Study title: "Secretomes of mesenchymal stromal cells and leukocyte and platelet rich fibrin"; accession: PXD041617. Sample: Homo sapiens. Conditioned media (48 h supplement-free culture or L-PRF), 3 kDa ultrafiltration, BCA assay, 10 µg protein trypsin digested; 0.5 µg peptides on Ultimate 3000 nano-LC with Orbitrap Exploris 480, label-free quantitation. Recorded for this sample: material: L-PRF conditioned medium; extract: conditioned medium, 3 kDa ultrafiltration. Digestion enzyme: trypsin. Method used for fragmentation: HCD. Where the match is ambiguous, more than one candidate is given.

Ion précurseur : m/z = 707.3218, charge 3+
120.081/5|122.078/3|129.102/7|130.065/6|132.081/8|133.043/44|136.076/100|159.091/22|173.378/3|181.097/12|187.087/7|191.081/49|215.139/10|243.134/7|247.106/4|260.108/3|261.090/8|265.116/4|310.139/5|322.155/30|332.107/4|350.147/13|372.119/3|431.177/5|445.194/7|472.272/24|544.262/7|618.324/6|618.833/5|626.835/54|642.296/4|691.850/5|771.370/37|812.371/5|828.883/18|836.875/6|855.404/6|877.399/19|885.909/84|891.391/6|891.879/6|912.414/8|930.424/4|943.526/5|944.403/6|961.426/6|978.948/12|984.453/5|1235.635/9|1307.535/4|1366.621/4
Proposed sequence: YWNDC[+57.0215]EPPDSRRPSEIV [90%]
Precursor mass error: +0.3 ppm
Explained intensity: 69%
Bond coverage: 6 of 16
Organism: Homo sapiens
Neutral mass: 2118.944 Da
Residues the ladder does not order: C5-E6, P7-D9, S10-V17
Ions assigned:
120.081/5 "unknown"|122.078/3 "unknown"|129.102/7 "unknown"|130.065/6 "unknown"|132.081/8 "unknown"|133.043/44 "Imm-C(cam)"|136.076/100 "Imm-Y"|159.091/22 "Imm-W"|173.378/3 "unknown"|181.097/12 "unknown"|187.087/7 "unknown"|191.081/49 "unknown"|215.139/10 "internal-EI-CO"|243.134/7 "internal-EI"|247.106/4 "unknown"|260.108/3 "unknown"|261.090/8 "unknown"|265.116/4 "unknown"|310.139/5 "internal-PPD"|322.155/30 "a2"|332.107/4 "unknown"|350.147/13 "b2"|372.119/3 "unknown"|431.177/5 "unknown"|445.194/7 "unknown"|472.272/24 "y8 2+"|544.262/7 "unknown"|618.324/6 "y11-NH3 2+"|618.833/5 "unknown"|626.835/54 "y11 2+"|642.296/4 "unknown"|691.850/5 "unknown"|771.370/37 "y13 2+"|812.371/5 "unknown"|828.883/18 "y14 2+"|836.875/6 "unknown"|855.404/6 "unknown"|877.399/19 "y15-NH3 2+"|885.909/84 "y15 2+"|891.391/6 "unknown"|891.879/6 "unknown"|912.414/8 "unknown"|930.424/4 "unknown"|943.526/5 "y8"|944.403/6 "unknown"|961.426/6 "unknown"|978.948/12 "y16 2+"|984.453/5 "unknown"|1235.635/9 "y11-NH3"|1307.535/4 "unknown"|1366.621/4 "unknown"